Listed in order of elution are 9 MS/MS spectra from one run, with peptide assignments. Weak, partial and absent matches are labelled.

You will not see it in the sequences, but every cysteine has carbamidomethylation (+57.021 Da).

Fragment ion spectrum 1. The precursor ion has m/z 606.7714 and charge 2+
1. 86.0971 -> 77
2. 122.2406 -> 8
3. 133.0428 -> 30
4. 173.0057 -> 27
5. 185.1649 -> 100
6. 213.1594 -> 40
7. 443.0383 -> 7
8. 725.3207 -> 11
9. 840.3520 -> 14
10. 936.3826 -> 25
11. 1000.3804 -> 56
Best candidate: IVCDNTM[+15.9949]TSR (prob. 90%)
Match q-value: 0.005
Fragment annotation: 86.10 (L/I immonium); 133.04 (C(cam) immonium); 185.16 (a2+); 213.16 (b2+); 725.32 (y6+); 840.35 (y7+); 936.38 (y8-CH4SO+); 1000.38 (y8+)

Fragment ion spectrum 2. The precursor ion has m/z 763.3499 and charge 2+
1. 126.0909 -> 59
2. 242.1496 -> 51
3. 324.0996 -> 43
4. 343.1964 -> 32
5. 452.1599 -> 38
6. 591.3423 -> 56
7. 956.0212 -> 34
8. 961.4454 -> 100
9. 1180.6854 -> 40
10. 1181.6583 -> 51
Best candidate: YCQLPTGECNKR (prob. 90%)
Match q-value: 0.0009
Fragment annotation: 324.10 (b2+); 452.16 (b3+); 961.45 (y8+)

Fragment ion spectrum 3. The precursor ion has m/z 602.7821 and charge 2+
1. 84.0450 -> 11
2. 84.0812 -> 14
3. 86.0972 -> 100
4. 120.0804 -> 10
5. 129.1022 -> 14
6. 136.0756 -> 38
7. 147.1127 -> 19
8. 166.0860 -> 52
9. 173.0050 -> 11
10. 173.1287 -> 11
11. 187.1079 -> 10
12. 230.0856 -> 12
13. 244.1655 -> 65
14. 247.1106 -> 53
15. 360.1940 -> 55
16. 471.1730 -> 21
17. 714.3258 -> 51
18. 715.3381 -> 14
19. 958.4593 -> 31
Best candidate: VM[+15.9949]LMPEEDPK (prob. 99%)
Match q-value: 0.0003
Fragment annotation: 84.05 (E-H2O immonium); 84.08 (K-NH3 immonium); 86.10 (L/I immonium); 129.10 (y1-H2O+); 147.11 (y1+); 244.17 (y2+); 247.11 (b2+); 360.19 (b3+); 471.17 (int PEED); 714.33 (y6+); 958.46 (y8+)

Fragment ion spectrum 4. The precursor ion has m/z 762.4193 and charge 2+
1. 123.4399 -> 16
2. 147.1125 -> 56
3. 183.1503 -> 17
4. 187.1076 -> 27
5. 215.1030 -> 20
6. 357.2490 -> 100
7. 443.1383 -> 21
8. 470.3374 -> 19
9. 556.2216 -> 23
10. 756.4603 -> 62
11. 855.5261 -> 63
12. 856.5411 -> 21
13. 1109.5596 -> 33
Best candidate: LPDDDLVGQTLPLK (prob. 90%)
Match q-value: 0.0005
Fragment annotation: 147.11 (y1+); 183.15 (a2+); 357.25 (y3+); 443.14 (int PDDD); 470.34 (y4+); 556.22 (b5+); 756.46 (y7+); 855.53 (y8+)

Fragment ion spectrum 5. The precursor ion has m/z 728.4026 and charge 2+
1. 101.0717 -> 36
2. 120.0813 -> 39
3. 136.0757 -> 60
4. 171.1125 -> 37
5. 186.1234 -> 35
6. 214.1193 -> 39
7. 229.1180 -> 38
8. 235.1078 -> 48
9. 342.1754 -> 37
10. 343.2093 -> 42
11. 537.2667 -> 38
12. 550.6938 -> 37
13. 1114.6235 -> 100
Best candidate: NVQPIFVSIDPAR (prob. 90%)
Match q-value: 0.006
Fragment annotation: 101.07 (Q immonium); 120.08 (F immonium); 186.12 (a2+); 214.12 (b2+); 229.12 (int ID); 342.18 (b3+); 343.21 (y3+); 1114.62 (y10+)

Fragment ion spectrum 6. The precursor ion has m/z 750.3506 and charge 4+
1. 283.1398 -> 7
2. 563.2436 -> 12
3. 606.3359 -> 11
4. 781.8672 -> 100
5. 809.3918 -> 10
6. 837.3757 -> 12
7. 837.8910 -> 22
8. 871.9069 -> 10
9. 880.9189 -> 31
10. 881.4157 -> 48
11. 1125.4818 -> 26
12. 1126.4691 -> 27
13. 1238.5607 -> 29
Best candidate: YPDKYDVDELPTPGQTYAHSDGFVQR (prob. 60%)
Fragment annotation: 283.14 (int PGQ); 563.24 (b9++); 606.34 (y5+); 781.87 (y14++); 871.91 (y16-H2O++); 880.92 (y16++); 881.42 (b7+); 1125.48 (b9+); 1238.56 (b10+)

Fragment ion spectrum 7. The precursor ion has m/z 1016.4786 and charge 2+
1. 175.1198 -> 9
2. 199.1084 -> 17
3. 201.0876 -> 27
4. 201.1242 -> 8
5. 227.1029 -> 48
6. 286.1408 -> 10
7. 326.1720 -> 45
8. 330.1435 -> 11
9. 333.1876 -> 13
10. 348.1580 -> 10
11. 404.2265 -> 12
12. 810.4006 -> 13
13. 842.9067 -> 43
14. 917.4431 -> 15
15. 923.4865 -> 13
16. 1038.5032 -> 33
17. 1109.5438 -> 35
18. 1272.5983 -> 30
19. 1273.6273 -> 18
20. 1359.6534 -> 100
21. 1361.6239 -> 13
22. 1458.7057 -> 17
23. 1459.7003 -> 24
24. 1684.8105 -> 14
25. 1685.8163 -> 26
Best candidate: EAFPEVSYADIFQMASAR (prob. 99%)
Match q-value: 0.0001
Fragment annotation: 175.12 (y1+); 199.11 (int PE-CO); 201.09 (b2+); 227.10 (int PE); 326.17 (int PEV); 330.14 (b3-H2O+); 333.19 (y3+); 348.16 (b3+); 404.23 (y4+); 810.40 (y7+); 842.91 (y15++); 923.49 (y8+); 1038.50 (y9+); 1109.54 (y10+); 1272.60 (y11+); 1359.65 (y12+); 1458.71 (y13+); 1459.70 (y13+ M+1); 1684.81 (y15+); 1685.82 (y15+ M+1)

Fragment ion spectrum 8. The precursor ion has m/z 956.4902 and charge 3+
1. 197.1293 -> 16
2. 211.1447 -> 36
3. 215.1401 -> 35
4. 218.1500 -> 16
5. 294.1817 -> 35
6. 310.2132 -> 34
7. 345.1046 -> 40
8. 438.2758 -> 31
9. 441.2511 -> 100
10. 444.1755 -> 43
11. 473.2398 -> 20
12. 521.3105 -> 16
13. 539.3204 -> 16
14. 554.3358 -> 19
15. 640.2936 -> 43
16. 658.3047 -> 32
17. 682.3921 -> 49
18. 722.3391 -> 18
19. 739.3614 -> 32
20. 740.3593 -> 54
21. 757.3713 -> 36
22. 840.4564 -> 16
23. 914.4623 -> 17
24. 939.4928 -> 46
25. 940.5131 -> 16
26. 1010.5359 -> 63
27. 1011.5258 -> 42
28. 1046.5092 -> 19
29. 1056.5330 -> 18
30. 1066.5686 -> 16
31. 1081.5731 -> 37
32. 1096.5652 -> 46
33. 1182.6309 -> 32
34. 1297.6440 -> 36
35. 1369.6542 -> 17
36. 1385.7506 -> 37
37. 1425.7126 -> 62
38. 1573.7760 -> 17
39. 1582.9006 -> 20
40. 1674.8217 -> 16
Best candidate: TIDNDVVPIVQTFGADTAAEQGAIFFK (prob. 99%)
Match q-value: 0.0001
Fragment annotation: 197.13 (b2-H2O+); 211.14 (int PI); 215.14 (b2+); 294.18 (y2+); 310.21 (int VPI); 345.10 (int DND); 438.28 (int PIVQ); 441.25 (y3+); 444.18 (int DNDV); 539.32 (int PIVQT); 554.34 (y4+); 640.29 (b6-H2O+); 658.30 (b6+); 682.39 (y6+); 739.36 (b7-H2O+); 740.36 (b7-NH3+); 757.37 (b7+); 939.49 (y8+); 1010.54 (y9+); 1066.57 (b10+); 1081.57 (y10+); 1096.57 (y21-H2O++); 1182.63 (y11+); 1297.64 (y12+); 1425.71 (y14+)

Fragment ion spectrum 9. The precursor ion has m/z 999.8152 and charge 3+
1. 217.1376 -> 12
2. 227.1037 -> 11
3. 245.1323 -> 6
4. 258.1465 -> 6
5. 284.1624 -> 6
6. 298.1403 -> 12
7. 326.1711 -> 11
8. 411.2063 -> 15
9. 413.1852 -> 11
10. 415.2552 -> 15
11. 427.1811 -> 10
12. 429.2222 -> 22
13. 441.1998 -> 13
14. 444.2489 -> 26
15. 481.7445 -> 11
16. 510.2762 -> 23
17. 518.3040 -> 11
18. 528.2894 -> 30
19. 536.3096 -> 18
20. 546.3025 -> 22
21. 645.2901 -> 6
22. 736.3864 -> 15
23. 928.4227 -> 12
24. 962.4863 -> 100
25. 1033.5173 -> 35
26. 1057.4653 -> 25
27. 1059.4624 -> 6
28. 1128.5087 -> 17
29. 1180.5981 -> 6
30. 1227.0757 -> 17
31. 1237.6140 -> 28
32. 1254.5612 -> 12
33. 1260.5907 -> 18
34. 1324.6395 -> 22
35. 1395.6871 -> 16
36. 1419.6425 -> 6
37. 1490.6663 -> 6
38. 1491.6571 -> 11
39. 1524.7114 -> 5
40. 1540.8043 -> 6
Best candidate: LMTTVPLDDFGPWEASGFAPEAEFLEK (prob. 90%)
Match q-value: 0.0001
Fragment annotation: 217.14 (a2+); 227.10 (int PE); 245.13 (b2+); 258.15 (y2-H2O+); 298.14 (int APE); 326.17 (int PLD); 413.19 (int PWE); 427.18 (int PEAE); 429.22 (b4-H2O+); 441.20 (int PLDD); 481.74 (y8++); 518.30 (y4-H2O+); 528.29 (b5-H2O+); 536.31 (y4+); 546.30 (b5+); 645.29 (int PLDDFG); 736.39 (y6+); 962.49 (y8+); 1033.52 (y9+); 1180.60 (y10+); 1237.61 (y11+); 1324.64 (y12+); 1395.69 (y13+); 1524.71 (y14+)

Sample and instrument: The study asks how marine diatoms respond at the proteome level to scarce zinc and cobalt, and identifies two Zn/Co responsive proteins (ZCRP-A and ZCRP-B). In this dataset, Thalassiosira pseudonana cultures grown with added zinc (no cobalt) or with a range of added cobalt (no zinc) were analysed by label-free global proteomics. Experimental condition: organism: Thalassiosira pseudonana; strain: CCMP1335; material: whole cells; treatment: zinc added (no cobalt); time: log phase; medium: EDTA-buffered trace metal seawater medium. Digestion: trypsin. Acquired on Q Exactive.